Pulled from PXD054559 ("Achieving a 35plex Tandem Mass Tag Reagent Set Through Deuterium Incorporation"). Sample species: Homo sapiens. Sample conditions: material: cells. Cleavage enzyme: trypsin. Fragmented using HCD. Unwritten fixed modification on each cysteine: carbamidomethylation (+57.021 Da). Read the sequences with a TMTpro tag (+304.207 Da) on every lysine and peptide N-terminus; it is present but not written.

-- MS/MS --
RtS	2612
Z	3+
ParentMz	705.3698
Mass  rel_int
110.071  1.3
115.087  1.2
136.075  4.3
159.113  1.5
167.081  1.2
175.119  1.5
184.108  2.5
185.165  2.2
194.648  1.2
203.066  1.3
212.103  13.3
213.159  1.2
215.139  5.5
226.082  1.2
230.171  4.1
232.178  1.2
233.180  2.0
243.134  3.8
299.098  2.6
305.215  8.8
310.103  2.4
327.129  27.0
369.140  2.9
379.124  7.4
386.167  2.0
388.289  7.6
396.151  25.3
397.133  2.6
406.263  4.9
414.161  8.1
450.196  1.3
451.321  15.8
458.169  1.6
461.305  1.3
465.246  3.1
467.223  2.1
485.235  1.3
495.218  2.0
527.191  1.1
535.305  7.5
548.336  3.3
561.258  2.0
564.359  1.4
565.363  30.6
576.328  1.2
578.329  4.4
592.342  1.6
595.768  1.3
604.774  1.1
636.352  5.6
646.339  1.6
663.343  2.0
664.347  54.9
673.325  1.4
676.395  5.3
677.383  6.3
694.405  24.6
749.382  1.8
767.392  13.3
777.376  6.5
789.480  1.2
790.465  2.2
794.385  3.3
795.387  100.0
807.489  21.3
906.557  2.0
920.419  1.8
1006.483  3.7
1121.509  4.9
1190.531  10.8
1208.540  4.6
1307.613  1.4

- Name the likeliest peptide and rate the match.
  TEEMPNDSVLENK
Confidence in the match: near certain, 99%
Close rivals: nothing close

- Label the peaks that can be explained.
  795.39 b4 | 664.35 b3 | 565.36 y2 | 327.13 int PND | 694.41 y3 | 807.49 y4 | 451.32 y1 | 212.10 int PN | 767.39 a4 | 1190.53 b8-H2O | 305.22 whole tag | 414.16 int PNDS | 535.31 b2 | 777.38 b4-H2O | 677.38 y3-NH3 | 636.35 a3 | 215.14 int LE-CO | 676.40 y3-H2O | 1121.51 b7 | 406.26 b1 | 1208.54 b8 | 243.13 int LE | 1006.48 b6 | 548.34 y2-NH3 | 184.11 int PN-CO | 790.47 y4-NH3 | 185.17 int VL-CO | 906.56 y5 | 458.17 int MPND | 646.34 b3-H2O | 1307.61 b9 | 203.07 int DS | 213.16 int VL | 789.48 y4-H2O